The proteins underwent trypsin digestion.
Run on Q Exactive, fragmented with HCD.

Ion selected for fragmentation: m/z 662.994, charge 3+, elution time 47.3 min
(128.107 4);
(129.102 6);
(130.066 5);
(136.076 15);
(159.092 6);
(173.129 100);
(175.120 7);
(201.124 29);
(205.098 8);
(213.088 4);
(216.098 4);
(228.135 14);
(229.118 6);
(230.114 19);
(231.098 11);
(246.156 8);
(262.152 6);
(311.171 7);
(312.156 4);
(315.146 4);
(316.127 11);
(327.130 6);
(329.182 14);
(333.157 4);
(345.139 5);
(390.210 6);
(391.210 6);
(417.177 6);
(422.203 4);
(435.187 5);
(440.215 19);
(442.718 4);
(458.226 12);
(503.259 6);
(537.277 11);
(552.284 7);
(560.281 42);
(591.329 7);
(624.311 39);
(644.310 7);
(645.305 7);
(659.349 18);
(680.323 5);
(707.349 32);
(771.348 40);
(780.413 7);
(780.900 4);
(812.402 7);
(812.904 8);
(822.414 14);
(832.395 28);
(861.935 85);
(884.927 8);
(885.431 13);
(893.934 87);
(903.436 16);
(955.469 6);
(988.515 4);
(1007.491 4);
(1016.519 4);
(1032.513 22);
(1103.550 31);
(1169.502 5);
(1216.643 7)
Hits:
1. TVYARPGTADAIM(+15.99)SFQSR [0.99]
Modified residues: oxidation on M13 | Molecular formula: C85H135N25O28S | Cleavages seen: 11 of 17 | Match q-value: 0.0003 | Observed mass: 1985.960 Da | Residues whose order the peaks leave open: T1-V2, A4-R5, P6-D10
Peak assignments: {"173.129": "a2", "893.934": "y16++", "861.935": "y16-CH4SO++", "771.348": "y6", "624.311": "y5", "707.349": "y6-CH4SO", "1103.550": "b11", "201.124": "b2", "1032.513": "b10", "230.114": "int. GTA", "136.076": "Y immonium", "885.431": "y16-H2O++ 13C", "537.277": "y4", "884.927": "y16-H2O++", "812.904": "y15++ 13C", "591.329": "b5", "812.402": "y15++", "1216.643": "b12", "552.284": "b11++", "175.120": "y1", "391.210": "int. YAR", "390.210": "y3", "262.152": "y2", "955.469": "y8", "345.139": "int. GTAD", "216.098": "int. QS", "442.718": "y7++"}